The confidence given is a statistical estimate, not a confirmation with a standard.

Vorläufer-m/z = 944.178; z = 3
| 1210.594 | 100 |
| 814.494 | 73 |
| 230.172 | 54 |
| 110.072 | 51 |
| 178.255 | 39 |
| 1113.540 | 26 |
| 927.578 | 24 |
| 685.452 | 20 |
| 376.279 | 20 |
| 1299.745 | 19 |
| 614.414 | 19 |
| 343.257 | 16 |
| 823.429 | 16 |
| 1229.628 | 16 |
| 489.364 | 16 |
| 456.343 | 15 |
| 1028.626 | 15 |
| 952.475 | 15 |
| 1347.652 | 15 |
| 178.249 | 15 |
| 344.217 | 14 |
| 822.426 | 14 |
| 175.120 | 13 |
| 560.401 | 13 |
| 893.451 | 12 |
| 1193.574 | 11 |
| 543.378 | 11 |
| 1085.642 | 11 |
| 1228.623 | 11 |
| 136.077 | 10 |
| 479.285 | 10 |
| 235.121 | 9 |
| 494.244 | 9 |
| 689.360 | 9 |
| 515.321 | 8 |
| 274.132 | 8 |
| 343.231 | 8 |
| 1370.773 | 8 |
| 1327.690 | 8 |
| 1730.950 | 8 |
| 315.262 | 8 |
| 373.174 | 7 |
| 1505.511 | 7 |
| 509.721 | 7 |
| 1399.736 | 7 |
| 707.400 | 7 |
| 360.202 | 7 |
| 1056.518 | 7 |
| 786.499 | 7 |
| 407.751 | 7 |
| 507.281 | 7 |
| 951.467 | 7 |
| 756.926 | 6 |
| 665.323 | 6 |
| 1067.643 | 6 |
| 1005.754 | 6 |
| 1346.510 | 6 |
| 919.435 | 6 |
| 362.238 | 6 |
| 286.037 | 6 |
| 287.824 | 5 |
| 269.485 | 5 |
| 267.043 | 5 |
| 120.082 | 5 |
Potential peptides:
- [TMT6plex]-IISAAELTGVDAIHPGYGFLSENAR (confidence 99%)
PTMs: a TMT 6/10/11-plex tag on the N-terminus; Explained intensity: 65%; Bonds covered: 19 of 24; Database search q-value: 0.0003; Protein match: Biotin carboxylase (Dhaf_3507, B8FQ64); Species: Desulfitobacterium hafniense; Peptide ends: one end was not made by the enzyme
Ions assigned: 1210.594 is y11, 814.494 is b6, 230.172 is cleaved tag, 110.072 is imm H, 1113.540 is y10, 927.578 is b7, 685.452 is b5, 1299.745 is b11, 614.414 is b4, 343.257 is b1, 456.343 is b2, 1028.626 is b8, 952.475 is y18²⁺, 1347.652 is y12, 175.120 is y1, 893.451 is y8, 1193.574 is y11-NH3, 543.378 is b3, 1085.642 is b9, 136.077 is imm Y, 235.121 is internal HP, 689.360 is y6, 1370.773 is b12, 315.262 is a1, 373.174 is internal TGVD, 360.202 is y3, 1056.518 is y9, 786.499 is a6, 665.323 is y12-H2O²⁺, 1067.643 is b9-H2O, 120.082 is imm F

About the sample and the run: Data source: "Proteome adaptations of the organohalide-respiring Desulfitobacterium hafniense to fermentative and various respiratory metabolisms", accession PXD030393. Derived from Desulfitobacterium hafniense DCB-2. Sample conditions: strain: DCB-2; material: cells; extract: OFF-Gel peptide fraction; fraction: 02. Digest: trypsin. For these measurements the instrument was Orbitrap Fusion Lumos and fragmentation was done by HCD.